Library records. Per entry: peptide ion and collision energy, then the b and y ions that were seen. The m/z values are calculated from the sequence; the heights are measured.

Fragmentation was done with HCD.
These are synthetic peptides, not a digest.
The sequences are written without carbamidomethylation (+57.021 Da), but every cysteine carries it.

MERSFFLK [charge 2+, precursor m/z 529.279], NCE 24
[
  926.509	20 y7+
  911.444	1000 b7+
  798.360	661 b6+
  797.467	25 y6+
  651.292	111 b5+
  641.366	30 y5+
  554.334	12 y4+
  504.223	10 b4+
  463.758	16 y7++
  456.226	40 b7++
  417.191	38 b3+
  407.265	50 y3+
  399.684	84 b6++
  399.237	168 y6++
  326.150	13 b5++
  261.090	21 b2+
  260.197	265 y2+
  147.113	708 y1+
]

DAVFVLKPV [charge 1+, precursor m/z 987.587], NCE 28
[
  872.560	15 y8+
  870.508	68 b8+
  773.456	38 b7+
  702.455	33 y6+
  645.361	343 b6+
  555.386	35 y5+
  532.277	1000 b5+
  456.318	69 y4+
  433.208	926 b4+
  343.234	185 y3+
  286.140	389 b3+
  215.139	117 y2+
  187.071	33 b2+
]

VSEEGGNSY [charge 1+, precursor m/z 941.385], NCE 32
[
  842.316	88 y8+
  760.311	378 b8+
  755.284	63 y7+
  673.279	448 b7+
  626.242	371 y6+
  559.236	330 b6+
  502.214	185 b5+
  497.199	354 y5+
  445.193	645 b4+
  440.178	195 y4+
  383.156	312 y3+
  316.150	150 b3+
  269.113	1000 y2+
  187.108	547 b2+
  182.081	154 y1+
]

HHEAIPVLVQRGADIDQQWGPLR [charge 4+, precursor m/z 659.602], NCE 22
[
  1024.555	52 y18++
  1004.522	447 b18++
  999.501	24 y8+
  976.029	29 y17++
  940.492	215 b17++
  926.495	114 y16++
  897.494	57 b8+
  884.474	66 y7+
  876.463	353 b16++
  869.953	81 y15++
  820.419	77 y14++
  818.950	425 b15++
  784.410	126 b7+
  762.408	322 b14++
  756.415	234 y6+
  751.050	51 b20+++
  732.043	200 b19+++
  704.894	199 b13++
  683.373	291 y18+++
  670.017	255 b18+++
  669.375	22 b12++
  640.865	124 b11++
  628.357	971 y5+
  627.331	144 b17+++
  617.999	12 y16+++
  588.289	417 b5+
  584.644	103 b16+++
  562.814	27 b10++
  556.796	10 y9++
  546.302	34 b15+++
  508.607	31 b14+++
  500.254	38 y8++
  498.785	110 b9++
  475.205	93 b4+
  449.251	213 b8++
  442.741	99 y7++
  442.277	1000 y4+
  404.168	12 b3+
  392.709	149 b7++
  385.256	210 y3+
  378.711	120 y6++
  343.174	229 b6++
  314.682	192 y5++
  294.648	57 b5++
  288.203	8 y2+
  275.125	57 b2+
  238.106	10 b4++
  229.119	26 b6+++
  193.132	21 y3++
  175.119	60 y1+
]

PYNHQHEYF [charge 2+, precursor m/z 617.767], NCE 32
[
  906.385	393 b7+
  777.343	420 b6+
  535.228	384 b8++
  453.696	1000 b7++
  389.175	465 b6++
  329.150	296 y2+
  261.123	191 b2+
  166.086	251 y1+
]

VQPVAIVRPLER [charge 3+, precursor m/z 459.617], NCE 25
[
  953.589	1 y8+
  882.552	1 y7+
  670.399	1 y5+
  639.388	9 y11++
  575.359	1000 y10++
  526.832	16 y9++
  514.298	3 y4+
  477.298	31 y8++
  441.780	6 y7++
  424.255	1 b4+
  385.238	5 y6++
  335.703	1 y5++
  325.187	1 b3+
  228.134	114 b2+
  175.119	11 y1+
]

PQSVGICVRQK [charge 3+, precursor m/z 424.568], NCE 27
[
  959.545	24 y8+
  860.477	153 y7+
  803.456	34 y6+
  690.372	475 y5+
  587.822	17 y10++
  582.325	187 b6+
  530.341	441 y4+
  523.792	136 y9++
  499.266	19 b9++
  480.276	68 y8++
  469.241	403 b5+
  430.742	196 y7++
  412.219	65 b4+
  345.689	158 y5++
  313.151	170 b3+
  275.171	68 y2+
  265.674	43 y4++
  226.119	1000 b2+
  147.113	308 y1+
]

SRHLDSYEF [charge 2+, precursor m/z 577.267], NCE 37
[
  988.448	250 b8+
  859.406	465 b7+
  696.342	895 b6+
  609.310	1000 b5+
  494.728	35 b8++
  494.283	199 b4+
  430.206	66 b7++
  381.199	267 b3+
  348.675	513 b6++
  305.159	560 b5++
  295.129	25 y2+
  247.645	30 b4++
  244.140	159 b2+
  166.086	703 y1+
]

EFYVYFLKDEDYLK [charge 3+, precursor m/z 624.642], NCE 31
[
  1333.667	52 y10+
  1170.604	105 y9+
  1023.536	194 y8+
  910.452	268 y7+
  871.937	23 y13++
  798.403	304 y12++
  782.357	232 y6+
  716.872	419 y11++
  667.337	1000 y10++
  667.330	1000 y5+
  585.806	304 y9++
  538.287	47 y4+
  512.271	115 y8++
  455.729	78 y7++
  440.182	8 b3+
  423.260	129 y3+
  277.118	78 b2+
  260.197	71 y2+
  147.113	177 y1+
]

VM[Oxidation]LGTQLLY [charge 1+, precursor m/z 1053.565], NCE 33
[
  872.491	167 b8+
  807.461	85 y7+
  759.407	654 b7+
  646.323	558 b6+
  536.308	95 y4+
  518.264	202 b5+
  417.217	275 b4+
  408.249	35 y3+
  360.195	596 b3+
  295.165	69 y2+
  247.111	1000 b2+
  182.081	26 y1+
]

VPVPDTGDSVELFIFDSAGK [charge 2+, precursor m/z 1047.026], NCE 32
[
  1797.854	351 y17+
  1700.801	96 y16+
  1585.774	143 y15+
  1484.727	131 y14+
  1427.705	83 y13+
  1356.668	65 b13+
  1312.678	184 y12+
  1225.646	112 y11+
  1209.600	90 b12+
  1126.578	319 y10+
  1096.516	121 b11+
  997.535	223 y9+
  948.965	72 y18++
  899.431	744 y17++
  884.451	323 y8+
  868.405	49 b9+
  781.373	48 b8+
  737.383	230 y7+
  624.299	402 y6+
  613.327	34 y11++
  508.277	41 b5+
  477.230	190 y5+
  362.203	273 y4+
  296.197	275 b3+
  275.171	142 y3+
  204.134	211 y2+
  197.128	1000 b2+
  147.113	66 y1+
]

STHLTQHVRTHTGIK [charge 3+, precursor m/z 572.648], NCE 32
[
  1277.707	13 y11+
  1048.601	16 y9+
  911.542	10 y8+
  812.474	31 y7+
  785.416	106 b14++
  764.429	376 y13++
  728.874	194 b13++
  700.363	28 b12++
  695.899	1000 y12++
  668.336	16 b6+
  656.373	18 y6+
  649.839	45 b11++
  639.357	733 y11++
  588.833	66 y10++
  555.325	31 y5+
  524.804	52 y9++
  456.275	11 y8++
  439.230	72 b4+
  418.266	67 y4+
  406.741	16 y7++
  326.146	217 b3+
  317.218	54 y3+
  260.197	36 y2+
  189.087	52 b2+
  147.113	156 y1+
]

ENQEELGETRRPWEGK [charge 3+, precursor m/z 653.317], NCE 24
[
  914.950	119 y15++
  906.419	139 b15++
  877.908	253 b14++
  857.929	929 y14++
  813.387	28 b13++
  800.342	17 b7+
  793.900	1000 y13++
  729.378	642 y12++
  664.857	427 y11++
  608.315	359 y10++
  579.804	27 y9++
  515.283	105 y8++
  501.194	20 b4+
  372.151	49 b3+
  244.093	140 b2+
  204.134	240 y2+
  147.113	34 y1+
]

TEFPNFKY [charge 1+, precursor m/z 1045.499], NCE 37
[
  815.409	28 y6+
  736.330	12 b6+
  668.340	170 y5+
  589.262	34 b5+
  571.287	62 y4+
  475.219	29 b4+
  457.245	132 y3+
  378.166	140 b3+
  310.176	342 y2+
  231.098	1000 b2+
]